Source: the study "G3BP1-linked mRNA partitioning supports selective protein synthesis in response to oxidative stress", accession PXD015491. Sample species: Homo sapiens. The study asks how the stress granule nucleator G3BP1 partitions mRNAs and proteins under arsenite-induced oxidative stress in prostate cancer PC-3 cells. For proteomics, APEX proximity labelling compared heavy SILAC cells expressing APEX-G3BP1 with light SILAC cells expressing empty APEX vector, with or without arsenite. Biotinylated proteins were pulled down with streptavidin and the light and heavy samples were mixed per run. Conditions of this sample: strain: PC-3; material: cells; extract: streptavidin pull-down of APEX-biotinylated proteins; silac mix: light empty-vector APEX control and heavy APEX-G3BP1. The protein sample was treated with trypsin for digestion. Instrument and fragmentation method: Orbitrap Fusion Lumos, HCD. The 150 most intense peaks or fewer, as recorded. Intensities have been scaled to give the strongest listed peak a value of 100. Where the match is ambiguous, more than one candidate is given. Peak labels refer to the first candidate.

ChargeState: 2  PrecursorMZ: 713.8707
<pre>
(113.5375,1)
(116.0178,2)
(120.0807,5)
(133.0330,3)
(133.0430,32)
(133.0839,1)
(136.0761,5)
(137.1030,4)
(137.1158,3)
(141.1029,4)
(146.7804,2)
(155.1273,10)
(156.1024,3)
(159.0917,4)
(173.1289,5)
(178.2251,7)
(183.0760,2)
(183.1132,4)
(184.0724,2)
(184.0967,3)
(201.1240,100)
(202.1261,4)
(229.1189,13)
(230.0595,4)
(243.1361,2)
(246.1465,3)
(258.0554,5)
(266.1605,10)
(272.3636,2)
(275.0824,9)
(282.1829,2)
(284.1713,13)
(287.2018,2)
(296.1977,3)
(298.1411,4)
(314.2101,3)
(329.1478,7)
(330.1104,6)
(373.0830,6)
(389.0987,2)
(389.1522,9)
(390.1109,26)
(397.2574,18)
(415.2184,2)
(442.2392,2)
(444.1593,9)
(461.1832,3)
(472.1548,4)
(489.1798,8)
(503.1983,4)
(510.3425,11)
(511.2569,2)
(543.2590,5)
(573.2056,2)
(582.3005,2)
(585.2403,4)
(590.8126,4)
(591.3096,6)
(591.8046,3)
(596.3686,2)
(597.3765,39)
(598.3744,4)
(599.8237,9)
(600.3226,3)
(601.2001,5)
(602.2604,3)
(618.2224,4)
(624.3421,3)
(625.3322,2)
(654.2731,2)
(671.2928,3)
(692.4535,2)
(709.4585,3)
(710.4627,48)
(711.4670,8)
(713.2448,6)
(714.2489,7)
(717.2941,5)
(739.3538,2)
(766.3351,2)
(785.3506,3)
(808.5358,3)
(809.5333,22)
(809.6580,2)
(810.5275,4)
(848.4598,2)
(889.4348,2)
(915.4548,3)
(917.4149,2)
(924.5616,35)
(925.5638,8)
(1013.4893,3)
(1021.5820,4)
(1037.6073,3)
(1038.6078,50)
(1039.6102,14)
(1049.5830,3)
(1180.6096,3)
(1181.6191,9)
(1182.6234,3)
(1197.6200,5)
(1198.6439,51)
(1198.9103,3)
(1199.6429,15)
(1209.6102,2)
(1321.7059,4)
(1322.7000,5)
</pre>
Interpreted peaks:
- imm(C(cam)), 133.0430
- y1, 155.1273
- a2, 201.1240
- a2 iso1, 202.1261
- b2, 229.1189
- int LE, 243.1361
- y2-18, 266.1605
- int C[+57.0215]N, 275.0824
- y2, 284.1713
- int LSL-18, 296.1977
- int LSL, 314.2101
- int NDV, 329.1478
- b3, 389.1522
- int C[+57.0215]ND, 390.1109
- y3, 397.2574
- int C[+57.0215]NDV, 489.1798
- b4, 503.1983
- y4, 510.3425
- y10-18^2+, 590.8126
- y10-17^2+, 591.3096
- y5, 597.3765
- y5 iso1, 598.3744
- y10^2+, 599.8237
- y10^2+ iso1, 600.3226
- b5-17, 601.2001
- b5, 618.2224
- y6-18, 692.4535
- y6, 710.4627
- y6 iso1, 711.4670
- b6, 717.2941
- y7, 809.5333
- b8, 917.4149
- y8, 924.5616
- y8 iso1, 925.5638
- y9-17, 1021.5820
- y9, 1038.6078
- y9 iso1, 1039.6102
- y10-18, 1180.6096
- y10-17, 1181.6191
- y10-17 iso1, 1182.6234
- y10, 1198.6439
- y10 iso1, 1199.6429
Peptide call: DIC[+57.0215]NDVLSLLEK[+8.0142]
Assignment confidence: secure
PTMs: carbamidomethylation on C3 and a heavy SILAC label on K12
Elemental formula: C54[13C]6H103N13[15N]2O22S
Precursor error: +0.3 ppm
Backbone bonds with an ion: 10 of 11
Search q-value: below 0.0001
Protein match: 14-3-3 protein zeta/delta (YWHAZ, P63104)
Protein positions: 92-103
Measured neutral mass: 1425.727 Da